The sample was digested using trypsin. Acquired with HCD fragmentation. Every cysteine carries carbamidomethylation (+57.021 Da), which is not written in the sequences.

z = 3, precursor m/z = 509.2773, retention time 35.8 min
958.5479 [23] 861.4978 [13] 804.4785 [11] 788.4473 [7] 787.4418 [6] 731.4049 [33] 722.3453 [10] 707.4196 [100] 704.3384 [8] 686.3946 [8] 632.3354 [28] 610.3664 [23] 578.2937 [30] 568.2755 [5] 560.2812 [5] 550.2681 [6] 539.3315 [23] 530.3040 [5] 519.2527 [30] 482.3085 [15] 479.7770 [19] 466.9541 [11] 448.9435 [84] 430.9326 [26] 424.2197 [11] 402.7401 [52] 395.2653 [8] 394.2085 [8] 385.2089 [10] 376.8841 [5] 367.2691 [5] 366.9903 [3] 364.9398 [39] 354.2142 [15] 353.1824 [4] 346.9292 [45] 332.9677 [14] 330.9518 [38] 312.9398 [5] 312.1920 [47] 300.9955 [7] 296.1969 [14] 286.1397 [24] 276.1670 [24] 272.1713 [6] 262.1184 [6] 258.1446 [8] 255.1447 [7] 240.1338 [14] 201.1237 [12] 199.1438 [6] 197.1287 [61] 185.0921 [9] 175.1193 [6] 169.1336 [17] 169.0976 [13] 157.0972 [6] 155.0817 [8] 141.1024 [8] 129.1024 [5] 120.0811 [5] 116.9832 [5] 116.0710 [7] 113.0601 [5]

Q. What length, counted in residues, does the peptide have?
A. A total of 17 residues.

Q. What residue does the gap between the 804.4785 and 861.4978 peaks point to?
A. For a gap of 57.0193, the match is glycine (G), with residue mass 57.0215.

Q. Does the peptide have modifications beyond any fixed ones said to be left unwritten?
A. No reportable modification.

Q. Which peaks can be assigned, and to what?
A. 175.1193 = y1; 272.1713 = y2; 482.3085 = y4; 539.3315 = y5; 610.3664 = y6; 707.4196 = y7; 354.2142 = y7²⁺; 804.4785 = y8; 402.7401 = y8²⁺; 861.4978 = y9; 958.5479 = y10; 479.7770 = y10²⁺; 568.2755 = b7; 722.3453 = b9; 255.1447 = y2-NH3; 787.4418 = y8-NH3; 550.2681 = b7-H2O; 704.3384 = b9-H2O; 240.1338 = int(PAA); 353.1824 = int(PSPA); 394.2085 = int(PAAPG); 424.2197 = int(PSPAA)

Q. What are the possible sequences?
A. GSPSPAAPGPPAGPLPR
Estimated confidence: secure, 99%